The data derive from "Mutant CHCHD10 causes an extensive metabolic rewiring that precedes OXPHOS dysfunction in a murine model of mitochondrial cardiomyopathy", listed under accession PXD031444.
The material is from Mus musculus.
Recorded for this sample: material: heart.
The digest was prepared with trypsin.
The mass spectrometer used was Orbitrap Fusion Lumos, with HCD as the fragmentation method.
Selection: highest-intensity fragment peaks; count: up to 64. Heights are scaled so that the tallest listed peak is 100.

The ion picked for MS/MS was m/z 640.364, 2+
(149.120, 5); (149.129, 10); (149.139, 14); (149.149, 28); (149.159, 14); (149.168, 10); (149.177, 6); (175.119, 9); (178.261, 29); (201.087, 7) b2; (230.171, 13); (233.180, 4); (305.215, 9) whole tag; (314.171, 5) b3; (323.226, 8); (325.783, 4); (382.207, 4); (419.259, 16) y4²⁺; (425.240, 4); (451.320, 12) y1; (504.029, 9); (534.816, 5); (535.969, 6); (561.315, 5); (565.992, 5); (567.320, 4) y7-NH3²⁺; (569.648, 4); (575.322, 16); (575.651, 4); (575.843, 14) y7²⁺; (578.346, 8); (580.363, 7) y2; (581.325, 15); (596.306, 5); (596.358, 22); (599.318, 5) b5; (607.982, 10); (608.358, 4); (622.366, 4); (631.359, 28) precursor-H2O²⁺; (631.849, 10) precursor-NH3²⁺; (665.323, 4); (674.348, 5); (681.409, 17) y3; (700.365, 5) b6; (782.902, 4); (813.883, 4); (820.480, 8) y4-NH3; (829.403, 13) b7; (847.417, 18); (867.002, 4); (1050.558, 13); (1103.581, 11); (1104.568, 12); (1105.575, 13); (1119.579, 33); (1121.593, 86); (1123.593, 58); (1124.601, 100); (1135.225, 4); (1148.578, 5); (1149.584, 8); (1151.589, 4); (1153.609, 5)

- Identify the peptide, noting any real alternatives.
  EALERTEK(+304.21) (99%)

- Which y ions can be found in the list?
  y1, y2, y3, y4 and y7.

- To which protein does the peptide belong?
  Alpha-actinin-1 (Actn1, Q7TPR4), residues 495 to 502 (not unique: other genes encoding it, 1).

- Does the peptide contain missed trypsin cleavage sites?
  1, after R5.